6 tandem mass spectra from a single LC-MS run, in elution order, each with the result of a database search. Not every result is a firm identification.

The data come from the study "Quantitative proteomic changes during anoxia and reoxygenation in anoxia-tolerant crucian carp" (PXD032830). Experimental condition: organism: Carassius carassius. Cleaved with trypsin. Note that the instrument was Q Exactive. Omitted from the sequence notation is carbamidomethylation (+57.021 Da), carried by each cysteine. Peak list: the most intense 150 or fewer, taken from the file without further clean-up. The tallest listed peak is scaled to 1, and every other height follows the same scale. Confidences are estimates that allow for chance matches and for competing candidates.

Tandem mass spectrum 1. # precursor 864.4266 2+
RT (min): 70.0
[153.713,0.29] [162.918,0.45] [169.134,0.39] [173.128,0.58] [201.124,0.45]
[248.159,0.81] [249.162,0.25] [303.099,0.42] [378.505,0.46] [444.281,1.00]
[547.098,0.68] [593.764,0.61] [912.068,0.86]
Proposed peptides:
1. SLSPSQGTYTFDPVTK (0.60)
2. something unlisted (0.40)
Measured neutral mass: 1726.839 Da
Ion assignments: {"248.16": "y2 +TK", "444.28": "y4 +PV", "201.12": "b2 +SL", "173.13": "a2", "249.16": "y2 M+1"}

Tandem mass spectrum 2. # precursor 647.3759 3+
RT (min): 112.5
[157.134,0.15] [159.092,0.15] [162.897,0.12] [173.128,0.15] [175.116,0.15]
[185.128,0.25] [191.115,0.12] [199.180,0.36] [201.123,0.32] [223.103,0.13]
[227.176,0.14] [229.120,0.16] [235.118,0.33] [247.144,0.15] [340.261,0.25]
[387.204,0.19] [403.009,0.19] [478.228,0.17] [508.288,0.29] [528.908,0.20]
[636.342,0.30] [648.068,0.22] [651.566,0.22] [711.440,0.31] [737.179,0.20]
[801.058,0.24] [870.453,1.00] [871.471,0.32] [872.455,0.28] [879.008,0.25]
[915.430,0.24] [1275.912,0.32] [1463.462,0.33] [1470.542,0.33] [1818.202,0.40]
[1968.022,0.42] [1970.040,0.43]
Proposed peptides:
1. KGADILIFVIPHQFVSR (0.90)
PTMs: none
Molecular formula: C92H146N24O22
Error: +0.8 ppm
Measured neutral mass: 1939.106 Da
Ion assignments: {"175.12": "y1 +R", "508.29": "y4 +FVS", "636.34": "y5 +Q", "387.20": "y6^2 +H", "870.45": "y7 +P", "711.44": "b7"}

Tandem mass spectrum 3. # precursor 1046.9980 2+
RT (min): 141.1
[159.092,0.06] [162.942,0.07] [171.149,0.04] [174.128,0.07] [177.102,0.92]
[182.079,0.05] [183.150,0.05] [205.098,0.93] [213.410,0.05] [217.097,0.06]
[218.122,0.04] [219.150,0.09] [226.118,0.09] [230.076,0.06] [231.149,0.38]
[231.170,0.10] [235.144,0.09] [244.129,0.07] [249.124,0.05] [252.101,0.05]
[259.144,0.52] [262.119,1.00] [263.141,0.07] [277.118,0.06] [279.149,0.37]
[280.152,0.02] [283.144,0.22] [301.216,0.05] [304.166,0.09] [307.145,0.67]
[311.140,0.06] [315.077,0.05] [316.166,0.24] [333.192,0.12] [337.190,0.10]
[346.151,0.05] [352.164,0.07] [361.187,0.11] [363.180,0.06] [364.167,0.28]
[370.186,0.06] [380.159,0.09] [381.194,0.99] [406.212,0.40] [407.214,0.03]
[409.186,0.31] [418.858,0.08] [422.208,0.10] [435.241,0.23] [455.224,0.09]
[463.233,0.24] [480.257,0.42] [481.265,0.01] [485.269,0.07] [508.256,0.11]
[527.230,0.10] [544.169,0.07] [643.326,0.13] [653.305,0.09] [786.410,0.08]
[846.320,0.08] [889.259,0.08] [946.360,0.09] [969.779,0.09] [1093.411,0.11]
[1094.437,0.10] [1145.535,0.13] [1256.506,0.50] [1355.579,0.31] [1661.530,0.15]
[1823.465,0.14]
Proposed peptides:
1. GFGFVYFEDNDSADKAVVL (0.40)
2. something unlisted (0.60)
Measured neutral mass: 2091.981 Da
Ion assignments: {"231.17": "y2 +VL", "205.10": "b2 +GF", "262.12": "b3 +G", "409.19": "b4 +F", "508.26": "b5 +V", "653.31": "b6-H2O", "177.10": "a2", "381.19": "a4", "304.17": "int(GFV)", "352.16": "int(FGF)"}

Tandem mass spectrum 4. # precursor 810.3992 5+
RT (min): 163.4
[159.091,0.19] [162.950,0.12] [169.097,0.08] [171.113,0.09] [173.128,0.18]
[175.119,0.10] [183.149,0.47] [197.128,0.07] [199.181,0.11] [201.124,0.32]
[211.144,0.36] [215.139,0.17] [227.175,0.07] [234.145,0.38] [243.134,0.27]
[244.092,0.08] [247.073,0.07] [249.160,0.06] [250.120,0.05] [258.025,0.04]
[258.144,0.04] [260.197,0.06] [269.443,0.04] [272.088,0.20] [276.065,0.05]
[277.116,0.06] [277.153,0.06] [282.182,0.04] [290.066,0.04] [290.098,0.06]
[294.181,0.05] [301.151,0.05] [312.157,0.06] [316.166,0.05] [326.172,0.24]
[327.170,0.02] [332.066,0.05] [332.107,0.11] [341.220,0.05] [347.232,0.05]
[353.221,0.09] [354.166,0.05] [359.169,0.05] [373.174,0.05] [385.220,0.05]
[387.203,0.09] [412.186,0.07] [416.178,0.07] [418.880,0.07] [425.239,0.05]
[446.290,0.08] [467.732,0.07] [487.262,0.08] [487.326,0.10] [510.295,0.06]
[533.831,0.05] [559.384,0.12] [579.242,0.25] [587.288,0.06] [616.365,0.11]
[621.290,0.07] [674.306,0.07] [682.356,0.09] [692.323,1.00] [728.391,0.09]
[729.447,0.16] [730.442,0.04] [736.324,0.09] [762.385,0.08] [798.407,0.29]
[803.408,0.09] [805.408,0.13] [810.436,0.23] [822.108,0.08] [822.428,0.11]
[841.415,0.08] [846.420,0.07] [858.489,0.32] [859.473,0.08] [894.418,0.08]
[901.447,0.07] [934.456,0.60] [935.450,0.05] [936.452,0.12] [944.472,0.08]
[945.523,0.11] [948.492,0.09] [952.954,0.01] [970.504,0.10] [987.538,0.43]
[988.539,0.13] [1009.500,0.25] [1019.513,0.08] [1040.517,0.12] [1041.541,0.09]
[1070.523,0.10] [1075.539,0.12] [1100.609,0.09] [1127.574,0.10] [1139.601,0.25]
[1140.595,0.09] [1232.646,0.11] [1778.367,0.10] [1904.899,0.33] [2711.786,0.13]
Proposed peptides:
1. DGKDYIIEVMDSSMPLIGEHVEEDRQ(deam)LICDLVISK (0.80)
2. DGKDYIIEVMDSSMPLIGEHVEEDRQLICDLVISK at M+1 (0.10)
A deamidated peptide is hard to tell from a heavier isotope of the unmodified one.
Measured neutral mass: 4046.960 Da
Ion assignments (best match): {"234.15": "y2 +SK", "347.23": "y3 +I", "446.29": "y4 +V", "559.38": "y5 +L", "1127.57": "y19^2", "1232.65": "y21^2 +PL", "822.11": "y21^3", "301.15": "b3 +DGK", "416.18": "b4 +D", "579.24": "b5 +Y", "692.32": "b6 +I", "805.41": "b7 +I", "934.46": "b8 +E", "467.73": "b8^2", "215.14": "y4-NH3^2", "674.31": "b6-H2O", "272.09": "int(DSS-H2O)", "290.10": "int(DSS)", "510.30": "int(PLIGE)"}

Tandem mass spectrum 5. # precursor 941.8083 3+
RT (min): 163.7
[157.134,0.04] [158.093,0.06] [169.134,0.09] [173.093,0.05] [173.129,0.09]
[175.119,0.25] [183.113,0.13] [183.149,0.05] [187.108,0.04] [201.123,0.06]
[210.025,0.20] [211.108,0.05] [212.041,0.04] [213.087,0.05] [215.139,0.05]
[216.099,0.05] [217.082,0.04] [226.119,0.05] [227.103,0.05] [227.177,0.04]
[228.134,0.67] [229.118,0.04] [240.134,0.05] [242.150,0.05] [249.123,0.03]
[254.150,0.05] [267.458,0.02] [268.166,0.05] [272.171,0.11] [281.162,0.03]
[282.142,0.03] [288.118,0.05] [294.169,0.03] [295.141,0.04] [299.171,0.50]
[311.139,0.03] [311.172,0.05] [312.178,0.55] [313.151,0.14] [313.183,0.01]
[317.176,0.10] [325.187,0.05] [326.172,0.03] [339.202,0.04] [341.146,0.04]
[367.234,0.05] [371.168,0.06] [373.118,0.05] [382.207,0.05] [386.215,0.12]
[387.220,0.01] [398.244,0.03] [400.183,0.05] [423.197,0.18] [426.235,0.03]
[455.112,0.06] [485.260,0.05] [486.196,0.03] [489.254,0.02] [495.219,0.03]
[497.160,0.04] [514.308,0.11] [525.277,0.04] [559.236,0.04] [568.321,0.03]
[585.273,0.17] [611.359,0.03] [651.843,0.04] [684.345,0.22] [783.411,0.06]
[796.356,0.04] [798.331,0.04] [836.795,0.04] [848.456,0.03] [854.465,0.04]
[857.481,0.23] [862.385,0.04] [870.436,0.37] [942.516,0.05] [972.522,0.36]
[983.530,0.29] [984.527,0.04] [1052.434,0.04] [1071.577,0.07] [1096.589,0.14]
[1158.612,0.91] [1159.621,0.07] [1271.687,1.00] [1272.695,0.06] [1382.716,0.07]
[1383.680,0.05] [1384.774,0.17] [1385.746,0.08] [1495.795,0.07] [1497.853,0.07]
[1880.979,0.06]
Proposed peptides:
1. LDPNTPDCLMGLLGNDIISVVASDHR at M+1 (0.80)
2. LDPN(deam)TPDCLMGLLGNDIISVVASDHR (0.05)
A deamidated peptide is hard to tell from a heavier isotope of the unmodified one.
Measured neutral mass: 2822.403 Da (M+1 peak)
Ion assignments (best match): {"175.12": "y1 +R", "312.18": "y2 +H", "585.27": "y5 +ASD", "684.35": "y6 +V", "783.41": "y7 +V", "870.44": "y8 +S", "983.53": "y9 +I", "1382.72": "y13", "1495.80": "y14 +L", "229.12": "b2 +LD", "326.17": "b3 +P", "158.09": "y1-NH3", "294.17": "y2-H2O", "211.11": "b2-H2O", "201.12": "a2", "295.14": "int(PNT-H2O)", "313.15": "int(PNT)", "373.12": "int(PDC)", "400.18": "int(LGND)", "313.18": "y2 M+1", "984.53": "y9 M+1"}

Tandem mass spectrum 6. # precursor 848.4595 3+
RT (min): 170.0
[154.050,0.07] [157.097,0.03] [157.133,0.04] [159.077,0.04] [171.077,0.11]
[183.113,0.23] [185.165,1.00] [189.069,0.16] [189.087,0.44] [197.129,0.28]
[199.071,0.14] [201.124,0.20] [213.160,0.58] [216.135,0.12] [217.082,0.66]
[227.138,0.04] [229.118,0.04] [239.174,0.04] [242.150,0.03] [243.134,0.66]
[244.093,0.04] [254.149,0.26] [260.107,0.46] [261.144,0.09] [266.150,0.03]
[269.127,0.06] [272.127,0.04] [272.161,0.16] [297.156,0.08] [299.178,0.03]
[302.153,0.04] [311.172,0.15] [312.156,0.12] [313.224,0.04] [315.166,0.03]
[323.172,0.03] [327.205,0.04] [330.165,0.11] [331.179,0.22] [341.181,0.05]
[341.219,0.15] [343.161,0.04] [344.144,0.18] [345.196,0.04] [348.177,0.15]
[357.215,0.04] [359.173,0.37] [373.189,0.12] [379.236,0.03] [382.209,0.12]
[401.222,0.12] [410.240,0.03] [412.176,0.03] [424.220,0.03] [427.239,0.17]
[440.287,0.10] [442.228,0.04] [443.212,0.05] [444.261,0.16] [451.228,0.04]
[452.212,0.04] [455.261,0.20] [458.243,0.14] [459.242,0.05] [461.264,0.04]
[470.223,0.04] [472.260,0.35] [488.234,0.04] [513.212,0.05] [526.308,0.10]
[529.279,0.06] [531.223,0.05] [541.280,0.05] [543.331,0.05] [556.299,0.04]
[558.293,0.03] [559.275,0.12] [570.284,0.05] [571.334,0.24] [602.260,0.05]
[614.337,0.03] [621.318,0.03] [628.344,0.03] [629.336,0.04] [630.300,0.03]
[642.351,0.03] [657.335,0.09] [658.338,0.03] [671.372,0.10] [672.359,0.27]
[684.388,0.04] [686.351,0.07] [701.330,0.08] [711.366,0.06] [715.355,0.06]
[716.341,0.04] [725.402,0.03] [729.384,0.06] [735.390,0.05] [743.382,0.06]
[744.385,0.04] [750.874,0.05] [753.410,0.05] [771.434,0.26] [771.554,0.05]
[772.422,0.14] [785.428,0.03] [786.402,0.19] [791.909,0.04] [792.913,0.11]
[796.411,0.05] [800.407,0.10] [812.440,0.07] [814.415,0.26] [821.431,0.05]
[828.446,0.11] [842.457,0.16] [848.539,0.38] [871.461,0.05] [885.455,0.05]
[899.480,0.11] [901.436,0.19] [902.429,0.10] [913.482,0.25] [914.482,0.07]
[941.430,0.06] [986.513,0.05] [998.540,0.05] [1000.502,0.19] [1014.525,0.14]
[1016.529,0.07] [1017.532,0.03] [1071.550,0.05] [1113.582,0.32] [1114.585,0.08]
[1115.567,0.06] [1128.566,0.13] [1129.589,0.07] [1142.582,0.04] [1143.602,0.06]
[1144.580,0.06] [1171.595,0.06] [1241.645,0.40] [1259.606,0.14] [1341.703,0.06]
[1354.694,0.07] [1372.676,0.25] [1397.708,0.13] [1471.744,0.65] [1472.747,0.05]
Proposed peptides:
1. GVTSAELLASKIIDQQTFENLHK at M+1 (0.45)
2. something unlisted (0.55)
Measured neutral mass: 2542.357 Da (M+1 peak)
Ion assignments: {"1016.53": "y8", "1144.58": "y9 +Q", "1259.61": "y10 +D", "630.30": "y10^2", "1372.68": "y11 +I", "743.38": "y12^2 +I", "157.10": "b2 +GV", "771.43": "b8", "842.46": "b9 +A", "312.16": "y5-NH3^2", "1354.69": "y11-H2O", "753.41": "b8-H2O", "1017.53": "y8 M+1"}